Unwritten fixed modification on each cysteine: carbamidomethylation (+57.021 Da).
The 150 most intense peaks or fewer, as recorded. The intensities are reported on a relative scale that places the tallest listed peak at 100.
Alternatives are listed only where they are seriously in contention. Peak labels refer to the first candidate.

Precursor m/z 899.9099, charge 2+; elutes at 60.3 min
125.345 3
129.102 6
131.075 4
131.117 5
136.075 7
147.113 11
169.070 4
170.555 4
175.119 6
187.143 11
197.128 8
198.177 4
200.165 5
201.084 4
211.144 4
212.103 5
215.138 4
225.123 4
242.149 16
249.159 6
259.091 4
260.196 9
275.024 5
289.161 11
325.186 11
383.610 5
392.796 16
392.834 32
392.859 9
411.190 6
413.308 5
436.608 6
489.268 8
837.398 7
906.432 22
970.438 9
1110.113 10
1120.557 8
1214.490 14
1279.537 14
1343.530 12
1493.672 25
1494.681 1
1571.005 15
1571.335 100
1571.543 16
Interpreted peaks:
175.119  y1 +R
289.161  y2 +N
970.438  y7
1214.490  y9 +ED
1343.530  y10 +E
242.149  b2 +LQ
906.432  y7-CH4SO
1279.537  y10-CH4SO
1493.672  y12-CH4SO
225.123  b2-NH3
325.186  b3-H2O
136.075  Imm-Y
1494.681  y12-CH4SO 13C
Assignment: LQTLEEDYM(+15.99)ELENR
P(correct): 90%
Other candidates: nothing close
Calculated mass: 1797.8091 Da | Explained intensity: 30% | Backbone bonds with an ion: 6 of 13

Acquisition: Sample origin: Schistosoma mansoni. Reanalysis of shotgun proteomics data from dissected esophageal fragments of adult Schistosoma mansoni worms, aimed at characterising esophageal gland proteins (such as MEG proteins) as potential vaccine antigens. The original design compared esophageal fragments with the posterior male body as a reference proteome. Sample details: material: esophageal fragment of adult worm; time: adult, 45 days after mouse infection. Protease: trypsin. The instrument used was Q Exactive HF.